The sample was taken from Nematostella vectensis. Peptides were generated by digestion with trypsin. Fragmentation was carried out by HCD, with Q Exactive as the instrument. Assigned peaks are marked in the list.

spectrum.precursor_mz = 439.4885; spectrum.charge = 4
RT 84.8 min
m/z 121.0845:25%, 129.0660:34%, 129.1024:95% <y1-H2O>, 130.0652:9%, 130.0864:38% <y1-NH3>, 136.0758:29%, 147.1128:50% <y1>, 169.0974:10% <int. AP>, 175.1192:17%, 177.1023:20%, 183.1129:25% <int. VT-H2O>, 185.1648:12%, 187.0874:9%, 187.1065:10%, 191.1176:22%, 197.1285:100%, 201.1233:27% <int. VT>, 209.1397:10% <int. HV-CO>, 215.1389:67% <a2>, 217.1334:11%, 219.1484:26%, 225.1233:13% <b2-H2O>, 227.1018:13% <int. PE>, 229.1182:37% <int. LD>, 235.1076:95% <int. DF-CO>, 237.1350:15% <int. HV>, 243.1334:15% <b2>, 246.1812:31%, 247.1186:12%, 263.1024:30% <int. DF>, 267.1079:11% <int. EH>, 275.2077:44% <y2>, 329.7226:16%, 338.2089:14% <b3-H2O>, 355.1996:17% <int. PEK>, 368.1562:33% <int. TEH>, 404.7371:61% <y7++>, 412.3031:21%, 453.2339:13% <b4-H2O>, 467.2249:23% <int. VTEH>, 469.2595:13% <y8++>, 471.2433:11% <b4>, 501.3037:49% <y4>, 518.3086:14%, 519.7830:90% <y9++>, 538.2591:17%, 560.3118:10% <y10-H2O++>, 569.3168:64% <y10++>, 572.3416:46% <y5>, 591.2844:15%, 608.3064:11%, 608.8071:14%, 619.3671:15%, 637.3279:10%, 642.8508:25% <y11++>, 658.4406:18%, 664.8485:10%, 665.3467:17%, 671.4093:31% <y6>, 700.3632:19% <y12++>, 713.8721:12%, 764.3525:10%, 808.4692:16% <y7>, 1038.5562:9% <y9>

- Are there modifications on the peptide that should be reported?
  Modifications to report: none.

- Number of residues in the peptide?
  Peptide length = 15 residues.

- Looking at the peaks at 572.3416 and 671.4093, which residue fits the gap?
  The match is valine (V): gap 99.0677, residue mass 99.0684.

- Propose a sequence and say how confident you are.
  {"EILDFVTEHVAPEKK": 0.99}

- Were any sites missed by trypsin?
  The enzyme failed to cut after K14, giving a count of 1.

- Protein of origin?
  Luciferin 4-monooxygenase (NEMVEDRAFT_v1g114506, A7SDT0), residues 479 to 493.